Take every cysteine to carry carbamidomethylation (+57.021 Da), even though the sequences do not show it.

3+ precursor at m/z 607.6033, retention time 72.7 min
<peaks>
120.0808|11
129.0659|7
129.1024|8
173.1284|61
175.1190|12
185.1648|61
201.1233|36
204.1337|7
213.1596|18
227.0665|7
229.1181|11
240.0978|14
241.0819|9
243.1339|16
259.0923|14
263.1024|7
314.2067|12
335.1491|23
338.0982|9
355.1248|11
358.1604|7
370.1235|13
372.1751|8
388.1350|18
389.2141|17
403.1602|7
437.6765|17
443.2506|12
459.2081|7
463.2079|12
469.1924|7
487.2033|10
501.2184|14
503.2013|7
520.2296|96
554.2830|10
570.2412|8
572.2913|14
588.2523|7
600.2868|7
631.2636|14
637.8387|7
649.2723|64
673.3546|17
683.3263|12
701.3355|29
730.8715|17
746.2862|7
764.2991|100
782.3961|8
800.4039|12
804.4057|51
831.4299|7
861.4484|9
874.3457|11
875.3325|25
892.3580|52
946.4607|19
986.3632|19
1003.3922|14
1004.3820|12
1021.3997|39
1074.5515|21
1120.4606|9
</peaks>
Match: SLIEEEVEQDEGQCR, 99%
PTMs: only the fixed ones
Elemental formula: C72H117N21O32S
Monoisotopic mass: 1819.7894 Da
Precursor error: -0.7 ppm
Intensity explained: 68%
Bonds covered: 13 of 14
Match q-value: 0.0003
Organism: Saccharomyces cerevisiae
Measured neutral mass: 1819.788 Da
What each peak is:
* 173.1284 = a2
* 175.1190 = y1
* 201.1233 = b2
* 229.1181 = int(EV)
* 241.0819 = int(EE-H2O)
* 243.1339 = int(IE)
* 259.0923 = int(EE)
* 314.2067 = b3
* 335.1491 = y2
* 358.1604 = int(EEV)
* 370.1235 = int(EEE-H2O)
* 372.1751 = int(IEE)
* 388.1350 = int(EEE)
* 437.6765 = y7-H2O 2+
* 443.2506 = b4
* 463.2079 = y3
* 487.2033 = int(EEEV)
* 501.2184 = int(IEEE)
* 503.2013 = y4-NH3
* 520.2296 = y4
* 554.2830 = b5-H2O
* 572.2913 = b5
* 631.2636 = y5-H2O
* 649.2723 = y5
* 683.3263 = b6-H2O
* 701.3355 = b6
* 746.2862 = y6-H2O
* 764.2991 = y6
* 782.3961 = b7-H2O
* 800.4039 = b7
* 874.3457 = y7-H2O
* 875.3325 = y7-NH3
* 892.3580 = y7
* 1003.3922 = y8-H2O
* 1004.3820 = y8-NH3
* 1021.3997 = y8
* 1120.4606 = y9
Apparently also in the isolation window: VIFDASIKDTQNVGQGK, 3+, precursor 607.32. Ions: y2 204.1337, b2 213.1596, y4 389.2141, y8 831.4299, y9 946.4607, y10 1074.5515

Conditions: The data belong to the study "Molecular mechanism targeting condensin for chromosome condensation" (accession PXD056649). Sample organism: Saccharomyces cerevisiae. Conditions of this sample: material: recombinant full-length Sgo1 with condensin holo-complex; treatment: BS3 crosslinking; extract: gel band, GluC then trypsin digest. The protease used was trypsin. Analysis was carried out on Orbitrap Fusion Lumos.